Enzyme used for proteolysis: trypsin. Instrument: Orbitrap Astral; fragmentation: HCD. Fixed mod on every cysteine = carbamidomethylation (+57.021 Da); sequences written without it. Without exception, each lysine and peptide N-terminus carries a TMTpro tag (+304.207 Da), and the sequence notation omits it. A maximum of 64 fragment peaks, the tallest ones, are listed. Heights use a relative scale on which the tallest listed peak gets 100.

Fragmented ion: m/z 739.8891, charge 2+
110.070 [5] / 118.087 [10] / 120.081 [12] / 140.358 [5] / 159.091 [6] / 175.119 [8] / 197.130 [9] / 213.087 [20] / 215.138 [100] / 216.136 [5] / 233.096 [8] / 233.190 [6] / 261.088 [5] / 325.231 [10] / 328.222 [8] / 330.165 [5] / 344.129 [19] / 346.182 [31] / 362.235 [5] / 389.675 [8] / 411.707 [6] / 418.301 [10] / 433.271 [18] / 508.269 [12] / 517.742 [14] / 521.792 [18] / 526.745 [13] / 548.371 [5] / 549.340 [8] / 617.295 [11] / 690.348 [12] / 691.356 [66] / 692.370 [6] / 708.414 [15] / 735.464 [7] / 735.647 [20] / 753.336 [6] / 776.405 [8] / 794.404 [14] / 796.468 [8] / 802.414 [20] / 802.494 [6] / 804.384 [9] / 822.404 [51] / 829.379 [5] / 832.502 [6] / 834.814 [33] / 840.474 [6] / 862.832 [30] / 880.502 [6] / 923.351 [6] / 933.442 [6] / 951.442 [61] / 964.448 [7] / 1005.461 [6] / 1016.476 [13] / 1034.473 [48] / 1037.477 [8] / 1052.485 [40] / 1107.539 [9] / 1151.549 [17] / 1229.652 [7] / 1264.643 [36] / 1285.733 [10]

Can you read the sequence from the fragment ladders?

Taking the precursor at m/z 739.8891 with its charge of 2+, we get a neutral mass of 1477.764 Da.

From a start of water plus a proton (19.018), the y ions read from the C-terminal end:
y1 118.087: +99.069 = V
y2 215.138: +97.051 = P
y3 328.222: +113.084 = L/I
Subtract the last y ion from the whole peptide (MH+): 1150.55 = unidentified residues

b ladder, starting at 1.007 for a proton, read from the N-terminus:
b1 362.235: +361.228 = G with the terminal +304.21
b2 433.271: +71.036 = A
b4 691.356: +258.085 = possibly E + E
b5 822.404: +131.048 = M
b6 951.442: +129.038 = E
b7 1052.485: +101.043 = T
b8 1151.549: +99.064 = V
b9 1264.643: +113.094 = L/I
Subtracting water and the last b ion from MH+: 196.12 = tentatively P + V, order unknown

Together the steps give GA{258.085}METVLPV, with each open stretch written as its mass. Read L as L or I.

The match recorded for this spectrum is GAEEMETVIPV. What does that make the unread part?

258.085 = EE (calculated 258.085)
Total: 1477.766 Da calculated, 1477.764 Da from the precursor.

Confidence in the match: firm, 99%
Fragment ions:
| m/z | ion |
|---|---|
| 118.087 | y1 |
| 215.138 | y2 |
| 328.222 | y3 |
| 362.235 | b1 |
| 433.271 | b2 |
| 691.356 | b4 |
| 822.404 | b5 |
| 951.442 | b6 |
| 1052.485 | b7 |
| 1151.549 | b8 |
| 1264.643 | b9 |
| 197.130 | y2-H2O |
| 804.384 | b5-H2O |
| 1034.473 | b7-H2O |
| 794.404 | a5 |
| 233.096 | int EM-CO |
| 261.088 | int EM |
| 330.165 | int ETV |